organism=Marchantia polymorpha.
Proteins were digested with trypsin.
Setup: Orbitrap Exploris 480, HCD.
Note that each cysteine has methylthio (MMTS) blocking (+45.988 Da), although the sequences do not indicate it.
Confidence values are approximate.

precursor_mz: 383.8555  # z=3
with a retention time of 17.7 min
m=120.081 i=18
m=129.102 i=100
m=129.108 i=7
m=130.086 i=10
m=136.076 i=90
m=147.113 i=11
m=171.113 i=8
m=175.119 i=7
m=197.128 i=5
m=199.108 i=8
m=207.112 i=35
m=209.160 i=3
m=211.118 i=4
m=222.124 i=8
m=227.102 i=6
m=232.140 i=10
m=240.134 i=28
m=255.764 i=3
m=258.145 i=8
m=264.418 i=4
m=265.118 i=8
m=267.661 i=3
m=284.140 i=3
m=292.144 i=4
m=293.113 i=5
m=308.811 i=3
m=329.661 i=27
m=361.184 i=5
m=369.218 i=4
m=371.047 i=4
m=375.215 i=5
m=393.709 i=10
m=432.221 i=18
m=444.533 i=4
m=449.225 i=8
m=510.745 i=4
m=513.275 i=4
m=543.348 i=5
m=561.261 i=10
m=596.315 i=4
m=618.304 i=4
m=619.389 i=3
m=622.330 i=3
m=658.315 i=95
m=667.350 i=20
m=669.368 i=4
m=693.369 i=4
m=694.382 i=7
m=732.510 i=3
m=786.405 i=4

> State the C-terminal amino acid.
R = arginine.

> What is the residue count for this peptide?
It contains 10 residues.

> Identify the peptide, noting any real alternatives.
AYEKPEAEGR - 99%

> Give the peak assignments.
imm Y at 136.076; y1 at 175.119; internal PE-CO at 199.108; a2 at 207.112; internal PE at 227.102; y2 at 232.140; internal EK-H2O at 240.134; internal EK at 258.145; internal YE-CO at 265.118; internal YE at 293.113; y6++ at 329.661; y3 at 361.184; y7++ at 393.709; y4 at 432.221; y8-H2O++ at 449.225; y5 at 561.261; y6 at 658.315; y7 at 786.405

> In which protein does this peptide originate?
NAD-dependent epimerase/dehydratase domain-containing protein (AXG93_815s1630, A0A176W0A0), residues 245 to 254.